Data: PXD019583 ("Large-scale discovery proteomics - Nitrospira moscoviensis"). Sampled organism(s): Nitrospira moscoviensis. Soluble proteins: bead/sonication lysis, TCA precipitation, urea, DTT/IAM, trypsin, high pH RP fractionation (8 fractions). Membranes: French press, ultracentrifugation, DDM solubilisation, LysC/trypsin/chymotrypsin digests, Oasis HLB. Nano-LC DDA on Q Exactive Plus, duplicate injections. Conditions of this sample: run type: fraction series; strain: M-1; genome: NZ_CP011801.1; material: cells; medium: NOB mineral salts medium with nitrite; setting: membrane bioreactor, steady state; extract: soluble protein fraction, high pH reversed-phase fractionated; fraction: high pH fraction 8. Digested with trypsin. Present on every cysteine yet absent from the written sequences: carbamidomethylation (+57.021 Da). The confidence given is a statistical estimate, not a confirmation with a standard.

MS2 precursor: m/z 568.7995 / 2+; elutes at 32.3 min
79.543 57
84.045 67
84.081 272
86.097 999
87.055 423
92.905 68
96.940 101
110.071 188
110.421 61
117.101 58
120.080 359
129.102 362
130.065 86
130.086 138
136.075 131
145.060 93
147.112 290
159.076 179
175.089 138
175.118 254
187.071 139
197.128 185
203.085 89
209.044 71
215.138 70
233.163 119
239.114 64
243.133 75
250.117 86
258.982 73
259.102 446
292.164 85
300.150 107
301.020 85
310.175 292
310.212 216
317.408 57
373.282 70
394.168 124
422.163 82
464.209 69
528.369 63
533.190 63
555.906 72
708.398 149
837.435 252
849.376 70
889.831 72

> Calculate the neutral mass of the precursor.
Using (m/z − 1.00728) × 2, the mass is 1135.584 Da.

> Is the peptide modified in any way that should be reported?
No, none to report.

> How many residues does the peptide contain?
Peptide length = 9 residues.

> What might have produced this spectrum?
DAIEYEIKR - 0.95

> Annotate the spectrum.
175.118 is y1 +R; 708.398 is y5; 837.435 is y6 +E; 187.071 is b2 +DA; 300.150 is b3 +I; 159.076 is a2; 84.045 is E-H2O immonium; 84.081 is K-NH3 immonium; 86.097 is L/I immonium; 136.075 is Y immonium

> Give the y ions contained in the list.
y1, y5 and y6.

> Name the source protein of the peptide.
Aspartyl/glutamyl-tRNA(Asn/Gln) amidotransferase subunit B (gatB, A0A0K2GFU3), residues 224 to 232.

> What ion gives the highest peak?
m/z 86.097 corresponds to L/I immonium, i.e. the immonium ion of leucine or isoleucine.